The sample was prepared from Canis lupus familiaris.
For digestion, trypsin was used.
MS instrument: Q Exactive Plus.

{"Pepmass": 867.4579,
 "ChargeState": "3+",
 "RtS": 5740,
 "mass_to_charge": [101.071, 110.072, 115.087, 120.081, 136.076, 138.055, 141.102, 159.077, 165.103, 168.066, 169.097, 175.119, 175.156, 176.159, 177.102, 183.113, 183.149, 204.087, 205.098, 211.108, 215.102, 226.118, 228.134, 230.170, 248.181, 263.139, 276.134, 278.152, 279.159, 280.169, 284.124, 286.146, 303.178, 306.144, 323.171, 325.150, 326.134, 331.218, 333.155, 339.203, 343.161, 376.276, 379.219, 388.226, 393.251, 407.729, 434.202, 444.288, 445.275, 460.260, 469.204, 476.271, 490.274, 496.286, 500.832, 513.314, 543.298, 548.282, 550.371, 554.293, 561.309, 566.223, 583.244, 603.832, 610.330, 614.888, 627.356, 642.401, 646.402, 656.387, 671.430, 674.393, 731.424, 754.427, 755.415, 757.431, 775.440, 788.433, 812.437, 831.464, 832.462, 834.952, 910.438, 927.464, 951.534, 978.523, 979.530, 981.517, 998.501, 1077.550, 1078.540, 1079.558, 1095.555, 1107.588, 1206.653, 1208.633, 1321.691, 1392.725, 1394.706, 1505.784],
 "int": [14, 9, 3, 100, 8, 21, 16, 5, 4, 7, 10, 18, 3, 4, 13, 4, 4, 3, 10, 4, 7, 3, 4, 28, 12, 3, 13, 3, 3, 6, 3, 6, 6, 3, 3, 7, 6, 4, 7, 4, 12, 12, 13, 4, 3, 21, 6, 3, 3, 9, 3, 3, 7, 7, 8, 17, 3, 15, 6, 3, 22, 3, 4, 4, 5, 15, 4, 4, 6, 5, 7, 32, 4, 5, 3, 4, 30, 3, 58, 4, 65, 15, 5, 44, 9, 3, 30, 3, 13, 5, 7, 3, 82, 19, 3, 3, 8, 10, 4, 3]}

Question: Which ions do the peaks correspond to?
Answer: 175.119 y1, 303.178 y2, 513.314 y4, 627.356 y5, 755.415 y6, 812.437 y7, 927.464 y8, 998.501 y9, 1095.555 y10, 548.282 y10++, 1208.633 y11, 1394.706 y13, 331.218 b1, 460.260 b2, 561.309 b3, 674.393 b4, 775.440 b5, 832.462 b6, 979.530 b7, 1107.588 b8, 1206.653 b9, 1321.691 b10, 1392.725 b11, 496.286 y4-NH3, 610.330 y5-NH3, 910.438 y8-NH3, 543.298 b3-H2O, 656.387 b4-H2O, 757.431 b5-H2O, 646.402 a4, 951.534 a7, 141.102 internal PA-CO, 159.077 internal TG, 169.097 internal PA, 177.102 internal GF-CO, 205.098 internal GF, 215.102 internal VD, 228.134 internal QV, 276.134 internal FQ, 284.124 internal PAN[+0.9840], 306.144 internal TGF, 333.155 internal GFQ, 339.203 internal PIQ, 343.161 internal QVD, 434.202 internal TGFQ, 469.204 internal PAN[+0.9840]GQ, 583.244 internal PAN[+0.9840]GQN, 101.071 imm(Q), 120.081 imm(F), 230.170 whole tag

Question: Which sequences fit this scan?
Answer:
1) [+229.1629]-TETITGFQVDAIPAN[+0.9840]GQNPIQR - 0.99

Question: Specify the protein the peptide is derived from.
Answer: Fibronectin (FN1, Q28275), residues 1787 to 1808; number of other genes with the same peptide: 2.

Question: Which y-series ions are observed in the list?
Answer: y1, y2, y4, y5, y6, y7, y8, y9, y10, y11 and y13.